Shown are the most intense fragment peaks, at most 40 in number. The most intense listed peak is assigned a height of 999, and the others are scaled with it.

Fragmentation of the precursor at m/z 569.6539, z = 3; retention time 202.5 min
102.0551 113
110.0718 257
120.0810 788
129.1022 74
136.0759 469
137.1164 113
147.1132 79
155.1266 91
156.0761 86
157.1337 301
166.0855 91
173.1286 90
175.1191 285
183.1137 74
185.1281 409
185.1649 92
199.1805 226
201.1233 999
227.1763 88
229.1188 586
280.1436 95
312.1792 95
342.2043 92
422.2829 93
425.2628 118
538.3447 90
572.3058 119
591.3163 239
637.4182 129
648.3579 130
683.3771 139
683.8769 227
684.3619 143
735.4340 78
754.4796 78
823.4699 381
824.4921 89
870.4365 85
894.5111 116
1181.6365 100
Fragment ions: 102.06 [imm. E], 110.07 [imm. H], 157.13 [int IA-CO], 175.12 [y1], 185.13 [int IA], 199.18 [int LI-CO], 201.12 [a2], 227.18 [int LI], 229.12 [b2], 312.18 [y2], 342.20 [b3], 425.26 [y3], 538.34 [y4], 591.32 [y11++], 637.42 [y5], 683.38 [y13++], 683.88 [y13++ M+1], 823.47 [y7], 894.51 [y8], 1181.64 [y11]
Possible sequences:
- DLIALAN[Deamidated]TAGEVLLHR (99%)
Mods: deamidation on N7
Formula: C75H127N21O24
Matched intensity: 63%
Organism: Homo sapiens
Precursor neutral mass: 1705.940 Da

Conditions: Source organism: Homo sapiens. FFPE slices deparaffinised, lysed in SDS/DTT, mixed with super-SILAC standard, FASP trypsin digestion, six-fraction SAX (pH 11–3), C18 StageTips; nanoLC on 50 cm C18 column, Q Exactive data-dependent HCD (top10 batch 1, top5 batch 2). Recorded for this sample: material: formalin-fixed paraffin-embedded tumor tissue; clinical group: diffuse large B-cell lymphoma; mixed: patient tumor and super-SILAC cell line standard; extract: tryptic peptides, strong anion exchange fractionation. Protease used: trypsin. Ions fragmented via HCD.